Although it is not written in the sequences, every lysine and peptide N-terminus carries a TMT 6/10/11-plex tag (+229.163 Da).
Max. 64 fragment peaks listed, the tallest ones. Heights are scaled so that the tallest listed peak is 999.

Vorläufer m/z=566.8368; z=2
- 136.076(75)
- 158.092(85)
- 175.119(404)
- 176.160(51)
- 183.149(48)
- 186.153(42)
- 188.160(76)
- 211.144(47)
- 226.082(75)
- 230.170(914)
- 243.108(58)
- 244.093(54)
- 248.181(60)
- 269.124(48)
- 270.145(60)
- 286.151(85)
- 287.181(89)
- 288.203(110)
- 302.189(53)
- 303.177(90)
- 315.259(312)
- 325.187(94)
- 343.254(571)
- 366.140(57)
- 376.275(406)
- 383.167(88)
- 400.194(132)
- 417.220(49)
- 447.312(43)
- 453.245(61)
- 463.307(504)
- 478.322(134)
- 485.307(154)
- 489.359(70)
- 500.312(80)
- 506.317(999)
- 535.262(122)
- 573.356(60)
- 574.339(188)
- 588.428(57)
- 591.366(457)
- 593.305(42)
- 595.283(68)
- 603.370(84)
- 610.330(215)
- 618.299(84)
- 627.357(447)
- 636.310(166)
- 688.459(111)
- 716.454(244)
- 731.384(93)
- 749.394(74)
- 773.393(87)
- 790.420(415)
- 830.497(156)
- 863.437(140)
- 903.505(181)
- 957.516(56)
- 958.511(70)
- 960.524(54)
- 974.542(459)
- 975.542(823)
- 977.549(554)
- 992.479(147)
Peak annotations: 175.119 = y1 +R, 303.177 = y2 +Q, 417.220 = y3 +N, 627.357 = y5 +PL, 790.420 = y6 +Y, 343.254 = b1 +L, 506.317 = b2 +Y, 603.370 = b3 +P, 716.454 = b4 +L, 830.497 = b5 +N, 158.092 = y1-NH3, 286.151 = y2-NH3, 400.194 = y3-NH3, 610.330 = y5-NH3, 773.393 = y6-NH3, 315.259 = a1, 478.322 = a2, 688.459 = a4, 325.187 = int PLN, 453.245 = int PLNQ, 136.076 = imm Y, 230.170 = tag ion
Best hit: LYPLNQR
Reliability: 0.99
PTMs: only the fixed ones | Molecular formula: C49[13C]4H86N13[15N]O13 | Monoisotopic mass: 1131.6603 Da | Precursor mass error: -1.1 ppm | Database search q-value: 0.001 | Source protein: Translation initiation factor eIF2B subunit alpha (eIF2Balpha, Q9VAD4) | Organism: Drosophila melanogaster | Observed mass: 1131.659 Da

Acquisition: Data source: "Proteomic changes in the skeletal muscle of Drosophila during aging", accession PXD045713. The sample is from Drosophila melanogaster. Experimental condition: run type: fraction series; strain: w1118; material: thorax (skeletal muscle), male; mixed conditions: age 1 week and 8 weeks; fraction: 7. Digestion protease: trypsin. The mass spectrometer used was Orbitrap Fusion, with HCD as the fragmentation method.